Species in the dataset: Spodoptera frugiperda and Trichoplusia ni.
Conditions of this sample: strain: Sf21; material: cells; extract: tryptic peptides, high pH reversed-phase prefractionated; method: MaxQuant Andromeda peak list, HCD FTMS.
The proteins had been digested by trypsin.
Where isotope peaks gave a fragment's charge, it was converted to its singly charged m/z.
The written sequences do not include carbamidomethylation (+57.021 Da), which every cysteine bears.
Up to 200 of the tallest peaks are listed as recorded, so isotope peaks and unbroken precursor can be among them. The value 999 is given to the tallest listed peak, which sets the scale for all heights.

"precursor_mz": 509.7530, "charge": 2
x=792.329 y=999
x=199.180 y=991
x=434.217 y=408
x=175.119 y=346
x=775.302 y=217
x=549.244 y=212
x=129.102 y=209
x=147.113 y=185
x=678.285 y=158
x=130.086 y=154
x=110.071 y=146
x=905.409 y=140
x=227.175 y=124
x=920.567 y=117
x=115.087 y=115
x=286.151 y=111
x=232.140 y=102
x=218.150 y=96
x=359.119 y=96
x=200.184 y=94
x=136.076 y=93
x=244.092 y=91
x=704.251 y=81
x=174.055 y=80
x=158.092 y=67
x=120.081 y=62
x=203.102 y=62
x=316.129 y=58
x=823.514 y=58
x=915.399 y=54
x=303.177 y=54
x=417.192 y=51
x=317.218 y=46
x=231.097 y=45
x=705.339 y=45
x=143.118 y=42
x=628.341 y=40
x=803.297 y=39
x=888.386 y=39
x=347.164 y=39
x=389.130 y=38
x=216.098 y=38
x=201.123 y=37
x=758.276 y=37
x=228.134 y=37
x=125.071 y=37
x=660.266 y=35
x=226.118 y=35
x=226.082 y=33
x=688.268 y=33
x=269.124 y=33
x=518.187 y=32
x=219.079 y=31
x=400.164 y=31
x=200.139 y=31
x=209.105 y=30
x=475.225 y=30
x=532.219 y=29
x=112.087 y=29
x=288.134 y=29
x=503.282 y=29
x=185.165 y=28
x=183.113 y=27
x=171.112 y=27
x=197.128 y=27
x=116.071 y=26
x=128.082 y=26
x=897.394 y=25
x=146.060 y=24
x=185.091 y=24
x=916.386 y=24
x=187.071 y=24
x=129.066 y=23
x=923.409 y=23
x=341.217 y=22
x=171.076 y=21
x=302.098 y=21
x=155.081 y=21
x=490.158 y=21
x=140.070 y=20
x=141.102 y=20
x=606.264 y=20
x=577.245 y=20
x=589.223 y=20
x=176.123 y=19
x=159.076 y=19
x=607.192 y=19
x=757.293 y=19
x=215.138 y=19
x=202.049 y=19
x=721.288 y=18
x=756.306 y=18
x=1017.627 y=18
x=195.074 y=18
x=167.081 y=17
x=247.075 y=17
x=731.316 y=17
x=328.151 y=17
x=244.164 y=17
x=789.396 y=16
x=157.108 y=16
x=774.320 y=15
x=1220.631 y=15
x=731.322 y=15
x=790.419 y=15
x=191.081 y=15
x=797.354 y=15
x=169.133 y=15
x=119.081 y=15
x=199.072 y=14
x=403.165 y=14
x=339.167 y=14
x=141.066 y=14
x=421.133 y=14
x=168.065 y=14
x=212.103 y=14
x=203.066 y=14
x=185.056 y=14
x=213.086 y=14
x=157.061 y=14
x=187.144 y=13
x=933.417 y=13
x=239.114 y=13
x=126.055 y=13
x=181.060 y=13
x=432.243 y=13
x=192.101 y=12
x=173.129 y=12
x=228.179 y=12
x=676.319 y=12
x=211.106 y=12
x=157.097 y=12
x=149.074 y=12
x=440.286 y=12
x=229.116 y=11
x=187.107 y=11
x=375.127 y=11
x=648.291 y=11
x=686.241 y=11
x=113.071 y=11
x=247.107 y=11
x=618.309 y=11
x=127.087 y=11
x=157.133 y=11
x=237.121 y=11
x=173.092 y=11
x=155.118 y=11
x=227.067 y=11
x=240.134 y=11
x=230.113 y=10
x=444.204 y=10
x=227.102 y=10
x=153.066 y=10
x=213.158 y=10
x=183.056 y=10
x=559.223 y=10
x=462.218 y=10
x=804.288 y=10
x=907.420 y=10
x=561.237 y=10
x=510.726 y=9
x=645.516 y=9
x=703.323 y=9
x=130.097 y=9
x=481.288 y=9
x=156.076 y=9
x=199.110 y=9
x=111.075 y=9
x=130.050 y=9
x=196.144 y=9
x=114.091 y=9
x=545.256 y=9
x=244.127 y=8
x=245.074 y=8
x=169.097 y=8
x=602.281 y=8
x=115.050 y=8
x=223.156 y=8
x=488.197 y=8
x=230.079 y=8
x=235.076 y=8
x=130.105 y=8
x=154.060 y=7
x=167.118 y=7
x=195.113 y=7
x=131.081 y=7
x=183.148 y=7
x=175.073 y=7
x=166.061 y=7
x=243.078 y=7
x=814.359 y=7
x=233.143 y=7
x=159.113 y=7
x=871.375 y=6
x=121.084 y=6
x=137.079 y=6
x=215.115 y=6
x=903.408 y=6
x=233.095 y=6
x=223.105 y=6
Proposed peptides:
  LINEDMQR (prob. 0.99)
Modifications: none | Theoretical neutral mass: 1017.4913 Da | Share of listed intensity explained: 52% | Cleavages seen: 7 of 7 | Protein: E3 ubiquitin-protein ligase CHIP (SFRICE008172.2, A0A2H1VHP7) | Organism: Spodoptera frugiperda | Precursor neutral mass: 1017.491 Da | Order taken from the database: none
Explained peaks: y6 792.33, a2 199.18, y3 434.22, y1 175.12, y6-NH3 775.30, y4 549.24, y5 678.29, y7 905.41, b2 227.18, y2-NH3 286.15, int. NED 359.12, a2 isotope 200.18, int. NE 244.09, y1-NH3 158.09, y2 303.18, y3-NH3 417.19, y7-NH3 888.39, int. NE-CO 216.10, int. IN 228.13, int. NE-H2O 226.08, int. DM-CO 219.08, int. IN-CO 200.14, y4-NH3 532.22, immonium R-NH3 112.09, b3 341.22, int. NEDM 490.16, y1 isotope 176.12, int. DM 247.08, y1-H2O 157.11, y6-H2O 774.32, b2 isotope 228.18, y7-H2O++ 444.20